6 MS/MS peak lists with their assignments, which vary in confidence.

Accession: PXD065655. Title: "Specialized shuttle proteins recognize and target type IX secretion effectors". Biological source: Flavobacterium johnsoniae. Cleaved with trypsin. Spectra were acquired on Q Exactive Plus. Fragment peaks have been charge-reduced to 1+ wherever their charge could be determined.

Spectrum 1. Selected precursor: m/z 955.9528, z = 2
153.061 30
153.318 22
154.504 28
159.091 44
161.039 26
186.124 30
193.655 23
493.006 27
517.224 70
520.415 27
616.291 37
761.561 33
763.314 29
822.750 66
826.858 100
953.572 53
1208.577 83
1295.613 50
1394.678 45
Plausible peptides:
1) SSENVVSPSYLSVS[+27.9949]ADNK, probability 0.15
2) SSENVVSPSYLS[+27.9949]VSADNK, probability 0.10
3) SSENVVSPS[+27.9949]YLSVSADNK, probability 0.10
4) none of these, probability 0.65
Peak identities for the first candidate: b5 = 517.224; b6 = 616.291; y11 = 1208.577; y12 = 1295.613; y13 = 1394.678

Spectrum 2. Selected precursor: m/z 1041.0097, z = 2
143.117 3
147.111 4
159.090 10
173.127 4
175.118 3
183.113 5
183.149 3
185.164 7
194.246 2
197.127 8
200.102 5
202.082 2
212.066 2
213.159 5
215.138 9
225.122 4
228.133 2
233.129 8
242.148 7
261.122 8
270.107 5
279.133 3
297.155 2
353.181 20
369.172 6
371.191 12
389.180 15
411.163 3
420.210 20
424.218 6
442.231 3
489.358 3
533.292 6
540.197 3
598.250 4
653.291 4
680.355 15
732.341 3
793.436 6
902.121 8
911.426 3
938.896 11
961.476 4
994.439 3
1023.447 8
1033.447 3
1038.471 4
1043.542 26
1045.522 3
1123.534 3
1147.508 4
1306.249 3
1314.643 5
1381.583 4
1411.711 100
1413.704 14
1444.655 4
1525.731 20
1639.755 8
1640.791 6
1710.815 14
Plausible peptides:
1) ELQANNPD[+57.0215]VSYLFLSADK, probability 0.75
2) none of these, probability 0.25
Peak identities: y1 = 147.111; int(QA) = 200.102; a2 = 215.138; b2-18 = 225.122; int(LQ) = 242.148; int(PD[+57.0215]) = 270.107; b3-18 = 353.181; int(PD[+57.0215]V) = 369.172; b3 = 371.191; y4 = 420.210; b4-18 = 424.218; b4 = 442.231; y5 = 533.292; b6-17 = 653.291; y6 = 680.355; y7 = 793.436; y16-17^2 = 911.426; b9 = 1038.471; y9 = 1043.542; y11 = 1314.643; y12 = 1411.711; y13 = 1525.731; y14 = 1639.755; y15 = 1710.815

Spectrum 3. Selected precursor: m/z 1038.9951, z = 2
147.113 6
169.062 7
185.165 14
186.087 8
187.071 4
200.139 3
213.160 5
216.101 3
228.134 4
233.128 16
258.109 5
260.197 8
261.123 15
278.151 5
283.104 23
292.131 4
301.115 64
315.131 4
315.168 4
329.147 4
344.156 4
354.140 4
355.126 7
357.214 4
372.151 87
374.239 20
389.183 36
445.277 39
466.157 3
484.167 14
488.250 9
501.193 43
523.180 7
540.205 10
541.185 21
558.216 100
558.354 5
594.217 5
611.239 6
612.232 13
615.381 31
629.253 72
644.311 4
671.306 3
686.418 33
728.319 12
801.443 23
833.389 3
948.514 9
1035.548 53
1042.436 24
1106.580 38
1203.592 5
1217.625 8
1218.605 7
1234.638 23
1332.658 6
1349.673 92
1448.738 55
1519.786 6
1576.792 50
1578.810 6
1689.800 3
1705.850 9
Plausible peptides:
1) [+27.9949]-GTNAEGAVDQASFDAGIANIK, probability 0.45
2) GT[+27.9949]NAEGAVDQASFDAGIANIK, probability 0.25
3) none of these, probability 0.30
Peak identities for the first candidate: y1 = 147.113; b2-18 = 169.062; int(NA) = 186.087; b2 = 187.071; int(NI-28) = 200.139; int(NI) = 228.134; int(AEG) = 258.109; y2 = 260.197; b3-18 = 283.104; b3 = 301.115; int(NAE) = 315.131; int(AEGA) = 329.147; a4 = 344.156; b4-18 = 354.140; b4-17 = 355.126; y3-17 = 357.214; b4 = 372.151; y3 = 374.239; y4 = 445.277; b5-17 = 484.167; b5 = 501.193; b6-18 = 540.205; b6-17 = 541.185; b6 = 558.216; y5 = 558.354; b7-18 = 611.239; b7-17 = 612.232; y6 = 615.381; b7 = 629.253; y7 = 686.418; b8 = 728.319; y8 = 801.443; y9 = 948.514; y10 = 1035.548; b11 = 1042.436; y11 = 1106.580; y12-17 = 1217.625; y12 = 1234.638; y13-17 = 1332.658; y13 = 1349.673; y14 = 1448.738; y15 = 1519.786; y16 = 1576.792; y17 = 1705.850

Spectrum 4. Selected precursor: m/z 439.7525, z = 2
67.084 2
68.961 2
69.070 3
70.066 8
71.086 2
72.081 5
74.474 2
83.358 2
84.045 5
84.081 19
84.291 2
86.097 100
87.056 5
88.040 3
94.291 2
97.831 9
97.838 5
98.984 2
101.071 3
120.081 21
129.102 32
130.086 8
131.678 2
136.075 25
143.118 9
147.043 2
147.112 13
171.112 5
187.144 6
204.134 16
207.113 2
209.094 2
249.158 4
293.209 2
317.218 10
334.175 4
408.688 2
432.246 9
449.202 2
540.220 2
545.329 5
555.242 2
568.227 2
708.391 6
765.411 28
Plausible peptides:
1) IGYID[+57.0215]LK, probability 0.30
2) none of these, probability 0.70
Peak identities: imm. K-17 = 84.081; imm. L/I = 86.097; y1-18 = 129.102; y1-17 = 130.086; imm. Y = 136.075; a2 = 143.118; y1 = 147.112; b2 = 171.112; b3 = 334.175; y3 = 432.246; int(YID[+57.0215]) = 449.202; y4 = 545.329; y5 = 708.391; y6 = 765.411

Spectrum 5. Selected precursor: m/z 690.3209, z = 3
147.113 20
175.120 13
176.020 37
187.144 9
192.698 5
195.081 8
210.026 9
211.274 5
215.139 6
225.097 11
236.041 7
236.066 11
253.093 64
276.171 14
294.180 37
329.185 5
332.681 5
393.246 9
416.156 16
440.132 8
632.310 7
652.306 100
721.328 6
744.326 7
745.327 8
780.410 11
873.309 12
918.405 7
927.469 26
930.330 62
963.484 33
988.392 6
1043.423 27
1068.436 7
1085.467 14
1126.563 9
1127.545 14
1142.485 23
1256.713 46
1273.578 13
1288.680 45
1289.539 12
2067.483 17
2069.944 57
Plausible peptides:
1) DHYNNND[+57.0215]IVFKGFSEGR, probability 0.70
2) none of these, probability 0.30
Peak identities: y1 = 175.120; a2 = 225.097; b2 = 253.093; int(FK) = 276.171; b3 = 416.156; y6 = 652.306; y7 = 780.410; y8 = 927.469; b7 = 930.330; b8 = 1043.423; b9 = 1142.485; b10 = 1289.539

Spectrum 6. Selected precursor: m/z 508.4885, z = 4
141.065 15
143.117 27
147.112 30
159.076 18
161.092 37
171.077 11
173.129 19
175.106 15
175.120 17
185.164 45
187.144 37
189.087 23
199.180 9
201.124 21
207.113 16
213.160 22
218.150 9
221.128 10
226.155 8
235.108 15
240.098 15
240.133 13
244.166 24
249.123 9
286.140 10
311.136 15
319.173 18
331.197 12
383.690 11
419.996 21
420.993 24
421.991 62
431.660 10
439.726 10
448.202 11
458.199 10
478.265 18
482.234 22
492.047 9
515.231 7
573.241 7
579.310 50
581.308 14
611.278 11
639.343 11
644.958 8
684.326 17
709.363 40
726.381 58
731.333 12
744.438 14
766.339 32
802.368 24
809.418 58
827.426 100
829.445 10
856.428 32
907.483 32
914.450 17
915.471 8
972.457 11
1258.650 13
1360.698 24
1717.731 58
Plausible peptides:
1) VTLDAGHGDH[+57.0215]DFGAVYSGR, probability 0.20
2) VTLDAGH[+57.0215]GDHDFGAVYSGR, probability 0.20
3) VTLDAGHGDHD[+57.0215]FGAVYSGR, probability 0.15
4) VTLDAGHGD[+57.0215]HDFGAVYSGR, probability 0.15
5) none of these, probability 0.30
Peak identities for the first candidate: a2 = 173.129; y1 = 175.120; b2 = 201.124; y3 = 319.173; y4 = 482.234; y16^3 = 573.241; y5 = 581.308; y7 = 709.363; y14^2 = 766.339; y8 = 856.428; y16 = 1717.731